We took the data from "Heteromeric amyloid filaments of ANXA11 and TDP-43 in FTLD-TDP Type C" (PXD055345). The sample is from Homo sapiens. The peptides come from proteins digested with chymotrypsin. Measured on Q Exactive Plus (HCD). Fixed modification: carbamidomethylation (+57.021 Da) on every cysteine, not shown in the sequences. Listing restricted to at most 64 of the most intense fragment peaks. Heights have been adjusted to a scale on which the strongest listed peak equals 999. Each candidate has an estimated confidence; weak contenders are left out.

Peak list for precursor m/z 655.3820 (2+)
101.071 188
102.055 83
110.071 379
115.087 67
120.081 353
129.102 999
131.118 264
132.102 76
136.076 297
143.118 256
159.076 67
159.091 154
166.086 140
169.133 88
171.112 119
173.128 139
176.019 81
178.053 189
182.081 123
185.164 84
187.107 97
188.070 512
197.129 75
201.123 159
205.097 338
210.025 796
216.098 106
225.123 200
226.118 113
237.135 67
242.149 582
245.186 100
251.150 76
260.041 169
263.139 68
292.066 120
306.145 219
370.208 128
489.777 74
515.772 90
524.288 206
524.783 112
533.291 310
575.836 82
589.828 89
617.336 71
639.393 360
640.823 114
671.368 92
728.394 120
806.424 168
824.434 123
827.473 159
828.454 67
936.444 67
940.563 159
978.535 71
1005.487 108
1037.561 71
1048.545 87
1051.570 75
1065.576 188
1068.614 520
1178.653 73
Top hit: LQQLRPQNSLL, 99%
Theoretical neutral mass: 1308.7514 Da
Precursor error: -1.5 ppm
Bonds covered: 7 of 10
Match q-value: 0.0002
Measured neutral mass: 1308.749 Da
Residues whose order the peaks leave open: L1-Q2, P6-N8
Assigned peaks:
101.071 188 immonium Q
102.055 83 n/a
110.071 379 n/a
115.087 67 n/a
120.081 353 n/a
129.102 999 n/a
131.118 264 n/a
132.102 76 y1
136.076 297 n/a
143.118 256 n/a
159.076 67 n/a
159.091 154 n/a
166.086 140 n/a
169.133 88 n/a
171.112 119 n/a
173.128 139 n/a
176.019 81 n/a
178.053 189 n/a
182.081 123 n/a
185.164 84 n/a
187.107 97 n/a
188.070 512 n/a
197.129 75 n/a
201.123 159 n/a
205.097 338 n/a
210.025 796 n/a
216.098 106 n/a
225.123 200 b2-NH3
226.118 113 n/a
237.135 67 n/a
242.149 582 b2
245.186 100 y2
251.150 76 n/a
260.041 169 n/a
263.139 68 n/a
292.066 120 n/a
306.145 219 n/a
370.208 128 b3
489.777 74 b8++
515.772 90 n/a
524.288 206 b9-H2O++
524.783 112 b9-NH3++
533.291 310 b9++
575.836 82 n/a
589.828 89 b10++
617.336 71 n/a
639.393 360 b5
640.823 114 n/a
671.368 92 y6
728.394 120 n/a
806.424 168 n/a
824.434 123 n/a
827.473 159 y7
828.454 67 n/a
936.444 67 n/a
940.563 159 y8
978.535 71 b8
1005.487 108 n/a
1037.561 71 n/a
1048.545 87 b9-NH3
1051.570 75 n/a
1065.576 188 b9
1068.614 520 y9
1178.653 73 b10